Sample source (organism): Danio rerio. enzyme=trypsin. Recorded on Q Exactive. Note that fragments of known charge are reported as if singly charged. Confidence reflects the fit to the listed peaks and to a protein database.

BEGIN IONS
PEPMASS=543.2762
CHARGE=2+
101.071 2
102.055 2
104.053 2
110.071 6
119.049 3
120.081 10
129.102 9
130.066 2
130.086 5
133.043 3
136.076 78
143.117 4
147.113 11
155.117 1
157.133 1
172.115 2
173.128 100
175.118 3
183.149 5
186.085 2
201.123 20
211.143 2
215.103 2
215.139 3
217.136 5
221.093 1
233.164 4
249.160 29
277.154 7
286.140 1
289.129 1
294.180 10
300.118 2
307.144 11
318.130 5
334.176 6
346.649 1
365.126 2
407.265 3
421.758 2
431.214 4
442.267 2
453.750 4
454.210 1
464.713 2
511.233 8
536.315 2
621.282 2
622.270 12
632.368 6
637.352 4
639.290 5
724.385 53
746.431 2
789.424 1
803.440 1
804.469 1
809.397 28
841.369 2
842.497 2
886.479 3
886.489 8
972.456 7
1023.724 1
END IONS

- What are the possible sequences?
  LYGIQGFC[+57.0215]K
Certainty: secure
Not ruled out: -

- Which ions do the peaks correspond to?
  101.071 → imm. Q
120.081 → imm. F
129.102 → y1-H2O
130.086 → y1-NH3
133.043 → imm. C(cam)
136.076 → imm. Y
147.113 → y1
186.085 → internal QG
221.093 → internal YG
249.160 → a2
277.154 → b2
307.144 → y2
334.176 → b3
365.126 → internal GFC[+57.0215]
454.210 → y3
511.233 → y4
622.270 → y5-NH3
639.290 → y5
809.397 → y7
972.456 → y8

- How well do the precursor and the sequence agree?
  The expected m/z is 543.2761, making the error +0.3 ppm.